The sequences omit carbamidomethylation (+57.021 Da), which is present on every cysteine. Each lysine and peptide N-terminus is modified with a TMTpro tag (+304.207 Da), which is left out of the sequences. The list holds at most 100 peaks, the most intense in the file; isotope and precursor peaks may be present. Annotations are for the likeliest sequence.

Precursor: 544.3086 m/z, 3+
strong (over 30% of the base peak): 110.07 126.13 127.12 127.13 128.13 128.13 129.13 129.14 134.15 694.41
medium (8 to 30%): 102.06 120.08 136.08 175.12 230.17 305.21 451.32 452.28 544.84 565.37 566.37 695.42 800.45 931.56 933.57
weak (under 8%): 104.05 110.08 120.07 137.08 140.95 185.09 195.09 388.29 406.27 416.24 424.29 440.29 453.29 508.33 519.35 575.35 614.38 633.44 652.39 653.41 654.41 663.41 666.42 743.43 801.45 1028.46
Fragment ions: y1 at 451.32; y2 at 614.38; y3 at 743.43; y4 at 800.45; b1 at 452.28; b2 at 565.37; b3 at 694.41; b4²⁺ at 416.24; a1 at 424.29; a3 at 666.42; int(HG) at 195.09; imm E at 102.06; imm H at 110.07; imm F at 120.08; imm Y at 136.08; tag ion at 305.21; tag reporter at 126.13; tag reporter at 127.12; tag reporter at 127.13; tag reporter at 128.13; tag reporter at 128.13; tag reporter at 129.13; tag reporter at 129.14; tag reporter at 134.15; imm Y iso1 at 137.08; b2 iso1 at 566.37; b3 iso1 at 695.42; y4 iso1 at 801.45
Sequence: FLEHGEYK
Reliability: 99%
Also possible: none found
Modified residues: only the fixed ones; Theoretical neutral mass: 1629.9012 Da; Matched intensity: 87%; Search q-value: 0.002; Protein's organism: Mus musculus; Order not shown by the fragments: none

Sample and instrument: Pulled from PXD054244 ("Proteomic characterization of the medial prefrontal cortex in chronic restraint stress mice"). Sample: Mus musculus. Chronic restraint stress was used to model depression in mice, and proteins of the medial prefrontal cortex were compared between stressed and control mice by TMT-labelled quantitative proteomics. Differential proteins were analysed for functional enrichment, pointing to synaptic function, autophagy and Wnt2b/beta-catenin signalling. Sample details: material: medial prefrontal cortex. Cleavage enzyme: trypsin. These spectra were measured on Orbitrap Fusion Lumos.